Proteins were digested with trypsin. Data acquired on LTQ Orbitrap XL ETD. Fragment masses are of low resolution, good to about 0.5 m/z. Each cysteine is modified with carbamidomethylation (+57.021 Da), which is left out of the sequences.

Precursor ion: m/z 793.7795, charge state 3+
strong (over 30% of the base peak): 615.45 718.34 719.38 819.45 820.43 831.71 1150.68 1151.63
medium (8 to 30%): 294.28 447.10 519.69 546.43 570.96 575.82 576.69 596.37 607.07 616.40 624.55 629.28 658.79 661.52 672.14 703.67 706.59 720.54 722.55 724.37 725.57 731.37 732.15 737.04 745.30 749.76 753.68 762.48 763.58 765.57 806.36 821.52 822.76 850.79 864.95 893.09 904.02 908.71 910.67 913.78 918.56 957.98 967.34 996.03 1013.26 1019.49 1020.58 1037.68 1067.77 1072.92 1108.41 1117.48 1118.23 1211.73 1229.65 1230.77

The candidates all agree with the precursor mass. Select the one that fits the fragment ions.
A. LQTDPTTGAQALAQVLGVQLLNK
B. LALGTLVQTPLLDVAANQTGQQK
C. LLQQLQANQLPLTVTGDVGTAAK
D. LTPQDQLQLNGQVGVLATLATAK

C, which is LLQQLQANQLPLTVTGDVGTAAK. Ion matches (b and y): 3 for A, 1 for B, 15 for C and 3 for D.

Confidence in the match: very high
What each peak is: y5 at 447.10; y6 at 546.43; b5 at 596.37; y13^2+ at 615.45; b11^2+ at 624.55; y7 at 661.52; y14^2+ or b12-H2O^2+ at 672.14; y8 at 718.34; y8 iso1 at 719.38; b13-H2O^2+ at 722.55; b6 at 724.37; b13^2+ at 731.37; y9 at 819.45; y9 iso1 at 820.43; b15^2+ at 831.71; b17-H2O^2+ at 908.71; y10 at 918.56; b18^2+ at 967.34; y20^2+ at 1013.26; y11 or b9-H2O at 1019.49; b9 at 1037.68; b22^2+ at 1117.48; b10 at 1150.68; b10 iso1 at 1151.63; y13 at 1229.65; y13 iso1 at 1230.77